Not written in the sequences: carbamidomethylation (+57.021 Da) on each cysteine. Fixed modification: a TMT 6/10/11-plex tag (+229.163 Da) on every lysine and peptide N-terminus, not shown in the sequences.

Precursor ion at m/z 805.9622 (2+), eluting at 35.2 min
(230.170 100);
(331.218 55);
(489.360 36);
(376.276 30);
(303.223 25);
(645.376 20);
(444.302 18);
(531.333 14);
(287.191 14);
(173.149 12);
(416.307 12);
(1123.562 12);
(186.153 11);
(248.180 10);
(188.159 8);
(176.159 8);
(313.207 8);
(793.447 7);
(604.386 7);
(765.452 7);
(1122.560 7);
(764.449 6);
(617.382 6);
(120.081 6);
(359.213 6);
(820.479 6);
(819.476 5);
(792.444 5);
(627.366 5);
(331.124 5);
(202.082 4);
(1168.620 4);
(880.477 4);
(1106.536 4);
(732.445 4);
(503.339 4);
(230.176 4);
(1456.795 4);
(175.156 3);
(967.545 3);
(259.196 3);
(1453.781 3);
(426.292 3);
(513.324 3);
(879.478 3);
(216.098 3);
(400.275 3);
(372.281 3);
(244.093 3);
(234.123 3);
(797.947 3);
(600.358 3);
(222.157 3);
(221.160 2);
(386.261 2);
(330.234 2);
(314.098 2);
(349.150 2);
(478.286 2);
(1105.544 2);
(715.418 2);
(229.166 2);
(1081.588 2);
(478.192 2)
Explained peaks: 230.170 is whole tag | 331.218 is b1 | 489.360 is y2 | 376.276 is y1 | 303.223 is a1 | 645.376 is b4 | 444.302 is b2 | 531.333 is b3 | 416.307 is a2 | 604.386 is y3 | 1122.560 is b8 | 764.449 is a5 | 617.382 is a4 | 120.081 is immonium F | 820.479 is y5 isotope | 819.476 is y5 | 792.444 is b5 | 627.366 is b4-H2O | 331.124 is int(SQD) | 202.082 is int(SN) | 732.445 is y4 | 503.339 is a3 | 426.292 is b2-H2O | 513.324 is b3-H2O | 879.478 is b6 | 216.098 is int(SQ) | 244.093 is int(QD) | 349.150 is int(SNF) | 1105.544 is b8-NH3 | 715.418 is y4-NH3 | 478.192 is int(FSQD)
Best match: TISNFSQDIK
P(correct): 0.99
Mods: only the fixed ones
Molecular formula: C66[13C]8H121N15[15N]2O22
Monoisotopic mass: 1609.9081 Da
Explained intensity: 71%
Bond coverage: 9 of 9
Protein match: Plastin 1 (Pls1, A0A0G2QC04)
Taxon: Rattus norvegicus
Order not shown by the fragments: none

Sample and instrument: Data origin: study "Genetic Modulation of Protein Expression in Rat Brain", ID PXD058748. Sample origin: Rattus norvegicus. Conditions of this sample: material: whole brain. Protease used: trypsin. MS instrument: Orbitrap Fusion | fragmentation: HCD.